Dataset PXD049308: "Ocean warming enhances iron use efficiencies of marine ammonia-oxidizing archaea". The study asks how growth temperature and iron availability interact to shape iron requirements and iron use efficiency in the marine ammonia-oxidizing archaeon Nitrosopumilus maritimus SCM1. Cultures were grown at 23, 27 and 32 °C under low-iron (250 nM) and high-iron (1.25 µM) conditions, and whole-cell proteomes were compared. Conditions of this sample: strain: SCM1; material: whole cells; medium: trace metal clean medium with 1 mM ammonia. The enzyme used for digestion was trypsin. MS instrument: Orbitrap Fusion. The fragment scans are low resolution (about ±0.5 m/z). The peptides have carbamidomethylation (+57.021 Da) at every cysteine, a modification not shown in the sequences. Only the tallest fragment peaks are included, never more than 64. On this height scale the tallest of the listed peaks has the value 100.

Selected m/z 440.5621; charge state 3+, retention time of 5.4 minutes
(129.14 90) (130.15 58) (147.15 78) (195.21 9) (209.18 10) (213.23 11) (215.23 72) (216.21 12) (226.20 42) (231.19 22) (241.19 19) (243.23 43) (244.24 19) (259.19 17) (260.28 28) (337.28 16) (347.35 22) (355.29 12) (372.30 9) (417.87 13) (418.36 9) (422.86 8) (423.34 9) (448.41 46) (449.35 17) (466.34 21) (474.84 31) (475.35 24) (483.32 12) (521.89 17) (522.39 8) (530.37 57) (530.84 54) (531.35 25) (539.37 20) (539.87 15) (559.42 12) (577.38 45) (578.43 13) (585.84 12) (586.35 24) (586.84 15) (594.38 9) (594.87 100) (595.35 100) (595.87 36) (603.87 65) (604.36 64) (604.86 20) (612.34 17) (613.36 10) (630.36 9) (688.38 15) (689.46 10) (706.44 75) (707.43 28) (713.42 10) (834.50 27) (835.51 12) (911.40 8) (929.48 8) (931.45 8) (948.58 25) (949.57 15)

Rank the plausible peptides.
IEENKEETSLK
Estimated probability: 0.99

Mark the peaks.
y1 (147.15), y2 (260.28), y3 (347.35), y4 (448.41), y5 (577.38), y6 (706.44), y7 (834.50), y7^2 (417.87), y8 (948.58), y8^2 (474.84), y9^2 (539.37), y10^2 (603.87), b2 (243.23), b9^2 (530.84), y1-18 (129.14), y5-18 (559.42), b9-18^2 (521.89), a2 (215.23), b3 or b6^2 (372.30), y4+i (449.35), y5+i (578.43), y6+i (707.43), y7+i (835.51), y8+i (949.57)

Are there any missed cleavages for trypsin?
Yes; the enzyme missed 1, after K5.

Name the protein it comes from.
ORC1-type DNA replication protein (Nmar_0001, A9A4Z2), residues 293 to 303.

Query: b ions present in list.
b2 and b9.